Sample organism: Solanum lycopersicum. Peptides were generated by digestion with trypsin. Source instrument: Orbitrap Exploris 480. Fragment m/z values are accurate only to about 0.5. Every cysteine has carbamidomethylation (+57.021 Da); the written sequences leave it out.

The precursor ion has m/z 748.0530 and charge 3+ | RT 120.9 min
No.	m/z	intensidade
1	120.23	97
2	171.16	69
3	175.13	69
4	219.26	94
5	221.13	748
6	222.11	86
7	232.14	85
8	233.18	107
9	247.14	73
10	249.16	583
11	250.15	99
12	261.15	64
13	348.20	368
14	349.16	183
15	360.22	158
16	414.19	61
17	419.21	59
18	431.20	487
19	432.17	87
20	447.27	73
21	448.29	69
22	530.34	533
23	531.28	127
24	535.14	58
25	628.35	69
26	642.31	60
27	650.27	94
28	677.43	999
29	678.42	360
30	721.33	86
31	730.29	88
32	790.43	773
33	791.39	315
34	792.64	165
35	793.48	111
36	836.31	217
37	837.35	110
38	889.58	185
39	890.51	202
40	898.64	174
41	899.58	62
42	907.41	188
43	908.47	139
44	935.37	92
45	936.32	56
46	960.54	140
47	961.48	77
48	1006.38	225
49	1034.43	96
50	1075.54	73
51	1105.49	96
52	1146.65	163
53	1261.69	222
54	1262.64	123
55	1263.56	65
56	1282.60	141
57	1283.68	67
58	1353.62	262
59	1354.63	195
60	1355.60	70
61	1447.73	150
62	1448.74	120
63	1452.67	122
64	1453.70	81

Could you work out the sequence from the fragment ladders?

The precursor appears at m/z 748.0530 with charge 3+; its neutral mass is 2241.137 Da.

The y series goes from the C-terminus, and its starting value is water plus a proton (19.018):
y1 175.13: +156.11 = R
y2 232.14: +57.01 = G
y3 360.22: +128.08 = K/Q
y4 431.20: +70.98 = A
y5 530.34: +99.14 = V
y6 677.43: +147.09 = F
y7 790.43: +113.00 = L/I
y8 889.58: +99.15 = V
y9 960.54: +70.96 = A
y10 1075.54: +115.00 = D
y11 1146.65: +71.11 = A
y12 1261.69: +115.04 = D
y13 1447.73: +186.04 = W
The whole peptide (MH+) lies 794.41 above the last y ion, matching an open gap

b ladder as read from the N-terminus, with a proton (1.007) as the base:
b2 249.16: +248.15 = perhaps F + T, or M(+15.99) + T (order unknown)
b3 348.20: +99.04 = V
b4 447.27: +99.07 = V
b(n) 1282.60: +835.33 = an open gap
b(n) 1353.62: +71.02 = A
b(n) 1452.67: +99.05 = V

Joining the ladders at b 447.27 and y 1447.73: 348.15 = an open gap

These singly charged ions give only part of the sequence: {248.15}VV{348.15}WDADAVLFVA(K/Q)GR. Any L could be I.

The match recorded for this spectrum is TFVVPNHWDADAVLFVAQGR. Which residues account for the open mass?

Gap 248.15 -> TF (248.116)
Gap 348.15 -> PNH (348.155)
The whole peptide comes to 2241.133 Da, against 2241.137 measured.

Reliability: secure
Fragment ions:
mz,ion
120.23,imm F
175.13,y1
221.13,a2
232.14,y2
249.16,b2
348.20,b3
360.22,y3
414.19,y4-17
419.21,a4
431.20,y4
432.17,y4+i
447.27,b4
530.34,y5
531.28,y5+i
677.43,y6
678.42,y6+i
790.43,y7
791.39,y7+i
889.58,y8
898.64,y16^2
960.54,y9
961.48,y9+i
1006.38,b18^2
1034.43,b19^2
1075.54,y10
1146.65,y11
1261.69,y12
1262.64,y12+i
1282.60,b11
1283.68,b11+i
1353.62,b12
1354.63,b12+i
1447.73,y13
1448.74,y13+i
1452.67,b13
1453.70,b13+i